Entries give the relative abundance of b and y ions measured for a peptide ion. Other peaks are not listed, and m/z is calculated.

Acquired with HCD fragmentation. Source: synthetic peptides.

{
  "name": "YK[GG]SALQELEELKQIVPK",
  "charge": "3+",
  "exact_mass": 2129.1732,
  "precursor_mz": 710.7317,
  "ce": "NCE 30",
  "mz_array": [136.074, 147.113, 244.166, 343.234, 403.214, 406.208, 456.318, 467.735, 493.241, 542.324, 564.278, 584.377, 598.866, 653.320, 663.387, 677.362, 712.472, 727.417, 783.959, 805.420, 819.477, 825.556, 837.938, 862.993, 894.481, 934.463, 944.015, 954.598, 984.062, 1047.547, 1083.641, 1196.725, 1305.632, 1418.716],
  "intensity_array": [220, 130, 1000, 90, 20, 200, 30, 20, 80, 20, 40, 60, 20, 20, 40, 60, 70, 80, 90, 50, 140, 50, 90, 790, 90, 70, 110, 70, 70, 30, 80, 40, 30, 30],
  "ann": ["immonium Y", "y1", "y2", "y3", "b6^2", "b2", "y4", "b7^2", "b3", "y9^2", "b4", "y5", "y10^2", "b10^2", "y11^2", "b5", "y6", "y12^2", "y13^2", "b6", "y14^2", "y7", "b13^2", "y15^2", "b14^2", "b7", "b15^2", "y8", "y16^2", "b8", "y9", "y10", "b10", "b11"]
}

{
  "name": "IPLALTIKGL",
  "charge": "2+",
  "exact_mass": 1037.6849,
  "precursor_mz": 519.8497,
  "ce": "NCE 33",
  "mz_array": [132.102, 189.123, 211.144, 317.218, 324.228, 395.265, 430.302, 454.302, 463.308, 508.349, 531.350, 609.397, 644.434, 715.471, 722.481, 828.555, 907.598, 925.608],
  "intensity_array": [30, 120, 590, 390, 80, 230, 120, 50, 1000, 30, 240, 120, 250, 630, 10, 350, 20, 200],
  "ann": ["y1", "y2", "b2", "y3", "b3", "b4", "y4", "b9^2", "y9^2", "b5", "y5", "b6", "y6", "y7", "b7", "y8", "b9", "y9"]
}

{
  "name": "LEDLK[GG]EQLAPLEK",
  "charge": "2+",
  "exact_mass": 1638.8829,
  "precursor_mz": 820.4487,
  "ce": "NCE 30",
  "mz_array": [147.113, 243.134, 276.155, 358.161, 389.239, 471.245, 486.292, 557.329, 585.330, 641.872, 670.413, 699.385, 713.383, 798.472, 842.425, 927.515, 970.484, 1083.568, 1154.605, 1169.652, 1282.737, 1364.742, 1397.763],
  "intensity_array": [90, 120, 150, 350, 50, 110, 1000, 370, 100, 70, 130, 70, 120, 150, 60, 450, 50, 60, 160, 200, 50, 10, 80],
  "ann": ["y1", "b2", "y2", "b3", "y3", "b4", "y4", "y5", "y9^2", "y10^2", "y6", "y11^2", "b5", "y7", "b6", "y8", "b7", "b8", "b9", "y9", "y10", "b11", "y11"]
}

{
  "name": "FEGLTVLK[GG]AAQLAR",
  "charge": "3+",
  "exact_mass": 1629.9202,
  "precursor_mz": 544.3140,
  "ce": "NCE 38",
  "mz_array": [175.119, 246.156, 277.118, 334.140, 359.240, 436.259, 487.299, 492.801, 558.336, 629.373, 871.511, 984.595, 1083.663, 1184.711],
  "intensity_array": [170, 80, 300, 210, 140, 120, 260, 90, 560, 1000, 500, 420, 110, 70],
  "ann": ["y1", "y2", "b2", "b3", "y3", "y7^2", "y4", "y8^2", "y5", "y6", "y7", "y8", "y9", "y10"]
}

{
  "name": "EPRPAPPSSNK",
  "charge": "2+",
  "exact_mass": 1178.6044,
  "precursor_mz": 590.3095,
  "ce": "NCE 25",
  "mz_array": [147.113, 261.156, 348.188, 383.204, 525.788, 551.294, 629.325, 797.415, 832.431, 919.463, 1033.506],
  "intensity_array": [20, 10, 10, 20, 1000, 30, 30, 20, 10, 20, 20],
  "ann": ["y1", "y2", "y3", "b3", "y10^2", "b5", "y6", "y8", "b8", "b9", "b10"]
}

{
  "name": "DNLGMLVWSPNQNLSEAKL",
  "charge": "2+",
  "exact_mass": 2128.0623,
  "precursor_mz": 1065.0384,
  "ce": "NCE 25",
  "mz_array": [230.077, 260.197, 331.234, 400.183, 531.223, 547.309, 644.307, 660.393, 743.376, 774.436, 893.961, 929.455, 950.503, 999.491, 1007.525, 1016.487, 1113.590, 1200.622, 1386.701, 1485.770],
  "intensity_array": [100, 180, 100, 150, 280, 220, 510, 60, 510, 100, 70, 280, 240, 560, 310, 200, 740, 1000, 800, 160],
  "ann": ["b2", "y2", "y3", "b4", "b5", "y5", "b6", "y6", "b7", "y7", "y16^2", "b8", "y17^2", "b18^2", "y18^2", "b9", "y10", "y11", "y12", "y13"]
}

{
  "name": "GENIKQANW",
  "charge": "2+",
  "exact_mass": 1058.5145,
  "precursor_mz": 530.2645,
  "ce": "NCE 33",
  "mz_array": [187.071, 205.097, 301.114, 319.140, 335.680, 390.177, 414.198, 428.220, 518.236, 542.293, 646.331, 670.352, 741.389, 759.415, 855.432, 873.458],
  "intensity_array": [830, 1000, 950, 280, 30, 20, 330, 10, 60, 60, 660, 380, 310, 140, 330, 180],
  "ann": ["b2", "y1", "b3", "y2", "b6^2", "y3", "b4", "b8^2", "y4", "b5", "y5", "b6", "b7", "y6", "b8", "y7"]
}

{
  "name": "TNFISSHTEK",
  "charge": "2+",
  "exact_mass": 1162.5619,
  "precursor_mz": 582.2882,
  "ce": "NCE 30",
  "mz_array": [147.113, 216.098, 276.155, 363.166, 377.203, 401.209, 474.743, 476.250, 514.262, 531.764, 601.294, 688.326, 801.410, 888.421, 948.479, 1017.464, 1062.521],
  "intensity_array": [70, 850, 20, 430, 70, 20, 110, 30, 100, 90, 130, 1000, 610, 20, 660, 20, 20],
  "ann": ["y1", "b2", "y2", "b3", "y3", "y7^2", "y8^2", "b4", "y4", "y9^2", "y5", "y6", "y7", "b8", "y8", "b9", "y9"]
}

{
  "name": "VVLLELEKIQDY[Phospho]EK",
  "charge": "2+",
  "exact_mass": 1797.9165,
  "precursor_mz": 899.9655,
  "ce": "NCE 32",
  "mz_array": [147.113, 199.144, 276.155, 312.228, 425.312, 502.228, 519.185, 554.355, 623.292, 634.212, 667.439, 687.813, 762.271, 796.482, 800.897, 850.431, 875.355, 924.576, 1003.450, 1037.661, 1132.492, 1165.719, 1245.576, 1280.746, 1374.619, 1487.703, 1600.787],
  "intensity_array": [160, 1000, 110, 970, 190, 40, 470, 300, 90, 330, 130, 190, 160, 90, 830, 230, 550, 40, 520, 220, 410, 80, 590, 110, 410, 230, 150],
  "ann": ["y1", "b2", "y2", "b3", "b4", "y7^2", "y3", "b5", "y9^2", "y4", "b6", "y10^2", "y5", "b7", "y12^2", "y13^2", "y6", "b8", "y7", "b9", "y8", "b10", "y9", "b11", "y10", "y11", "y12"]
}

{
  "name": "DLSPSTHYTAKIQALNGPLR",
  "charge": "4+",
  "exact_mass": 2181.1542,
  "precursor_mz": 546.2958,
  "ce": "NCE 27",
  "mz_array": [175.119, 229.118, 316.150, 385.256, 442.277, 491.296, 527.967, 555.343, 556.320, 561.649, 590.660, 623.011, 652.022, 669.404, 689.716, 722.917, 740.441, 791.447, 841.970, 868.500, 885.487],
  "intensity_array": [30, 220, 60, 20, 50, 10, 30, 10, 80, 30, 80, 500, 1000, 30, 10, 60, 50, 30, 20, 40, 20],
  "ann": ["y1", "b2", "b3", "y3", "y4", "y9^2", "y14^3", "y10^2", "y5", "y15^3", "y16^3", "y17^3", "y18^3", "y6", "y19^3", "y13^2", "y7", "y14^2", "y15^2", "y8", "y16^2"]
}

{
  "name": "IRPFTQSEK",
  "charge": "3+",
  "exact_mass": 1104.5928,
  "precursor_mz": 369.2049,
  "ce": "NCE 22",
  "mz_array": [147.113, 246.127, 270.192, 276.155, 296.650, 308.184, 367.245, 418.711, 491.246, 496.762, 514.314, 592.294, 615.361, 739.362, 743.420],
  "intensity_array": [250, 100, 280, 90, 120, 460, 20, 190, 650, 470, 1000, 300, 240, 40, 20],
  "ann": ["y1", "y4^2", "b2", "y2", "y5^2", "b5^2", "b3", "y7^2", "y4", "y8^2", "b4", "y5", "b5", "y6", "b6"]
}

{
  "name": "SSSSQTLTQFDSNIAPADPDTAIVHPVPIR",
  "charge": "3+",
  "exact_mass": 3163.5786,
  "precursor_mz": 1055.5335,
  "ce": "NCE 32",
  "mz_array": [175.071, 175.119, 262.103, 349.135, 359.722, 385.256, 465.798, 477.194, 484.324, 501.316, 551.840, 578.242, 581.377, 609.354, 657.880, 691.326, 715.394, 718.436, 750.912, 792.373, 799.438, 817.504, 834.957, 891.499, 920.432, 930.588, 948.521, 992.037, 1001.625, 1067.500, 1102.673, 1123.084, 1182.527, 1187.114, 1217.700, 1237.637, 1269.559, 1294.179, 1314.753, 1383.602, 1429.780, 1496.686, 1500.817, 1597.870, 1668.907, 1781.991],
  "intensity_array": [110, 120, 20, 30, 80, 340, 30, 80, 30, 20, 100, 120, 1000, 20, 740, 90, 150, 670, 40, 70, 720, 380, 370, 40, 60, 180, 10, 50, 120, 40, 200, 90, 20, 10, 40, 60, 10, 30, 960, 20, 100, 30, 70, 650, 180, 20],
  "ann": ["b2", "y1", "b3", "b4", "y6^2", "y3", "y8^2", "b5", "y4", "y9^2", "y10^2", "b6", "y5", "y11^2", "y12^2", "b7", "y13^2", "y6", "y14^2", "b8", "y15^2", "y7", "y16^2", "y17^2", "b9", "y8", "y18^2", "y19^2", "y9", "b10", "y10", "y21^2", "b11", "y22^2", "y11", "y23^2", "b12", "y24^2", "y12", "b13", "y13", "b14", "y14", "y15", "y16", "y17"]
}

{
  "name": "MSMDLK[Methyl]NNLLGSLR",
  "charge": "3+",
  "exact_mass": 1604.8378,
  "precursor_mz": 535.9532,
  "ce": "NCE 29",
  "mz_array": [175.119, 219.080, 432.257, 465.147, 474.717, 514.814, 531.260, 545.341, 571.356, 628.870, 658.425, 694.390, 737.906, 772.468, 886.510, 948.428, 1061.512],
  "intensity_array": [30, 130, 370, 20, 60, 70, 30, 360, 430, 240, 30, 540, 1000, 20, 70, 130, 50],
  "ann": ["y1", "b2", "y4", "b4", "b8^2", "y9^2", "b9^2", "y5", "y10^2", "y11^2", "y6", "y12^2", "y13^2", "y7", "y8", "b8", "b9"]
}